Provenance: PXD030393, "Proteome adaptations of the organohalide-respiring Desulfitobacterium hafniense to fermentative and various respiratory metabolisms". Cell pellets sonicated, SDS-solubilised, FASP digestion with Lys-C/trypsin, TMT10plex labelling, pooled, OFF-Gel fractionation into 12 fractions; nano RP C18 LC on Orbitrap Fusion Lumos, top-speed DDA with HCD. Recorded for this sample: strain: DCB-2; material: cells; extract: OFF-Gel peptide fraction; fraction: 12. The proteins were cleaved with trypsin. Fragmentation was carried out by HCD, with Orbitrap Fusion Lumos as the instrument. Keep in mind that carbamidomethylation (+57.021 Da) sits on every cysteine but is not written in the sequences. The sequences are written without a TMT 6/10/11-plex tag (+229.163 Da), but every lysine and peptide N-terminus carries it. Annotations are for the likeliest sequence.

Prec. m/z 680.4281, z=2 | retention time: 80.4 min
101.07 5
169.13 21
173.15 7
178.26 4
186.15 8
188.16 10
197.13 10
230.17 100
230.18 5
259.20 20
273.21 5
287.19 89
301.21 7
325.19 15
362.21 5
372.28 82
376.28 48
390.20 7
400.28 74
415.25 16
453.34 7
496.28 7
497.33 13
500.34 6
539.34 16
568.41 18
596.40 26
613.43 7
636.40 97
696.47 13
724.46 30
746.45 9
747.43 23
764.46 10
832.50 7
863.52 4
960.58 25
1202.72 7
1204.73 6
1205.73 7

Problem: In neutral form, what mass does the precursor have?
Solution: Using (m/z − 1.00728) × 2, the mass is 1358.842 Da.

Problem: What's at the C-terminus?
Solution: Lysine (K).

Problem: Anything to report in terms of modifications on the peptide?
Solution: No.

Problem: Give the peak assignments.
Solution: y1 +K 376.28, y2 +Y 539.34, y3 +P 636.40, y4 +Q 764.46, y5 +V 863.52, y6 +P 960.58, b1 +G 287.19, b2 +L 400.28, b3 +P 497.33, b4 +V 596.40, b5 +Q 724.46, y4-H2O 746.45, y4-NH3 747.43, a1 259.20, a2 372.28, a4 568.41, a5 696.47, int PV-CO 169.13, int PV 197.13, int PVQ 325.19, imm. Q 101.07, whole tag 230.17

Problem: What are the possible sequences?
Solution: {"GLPVQPYK": "very strong, 99%"}

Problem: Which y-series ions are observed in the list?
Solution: y1, y2, y3, y4, y5 and y6.

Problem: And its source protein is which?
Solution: Cobyrinate a,c-diamide synthase (cbiA, B8G0R1), residues 44 to 51.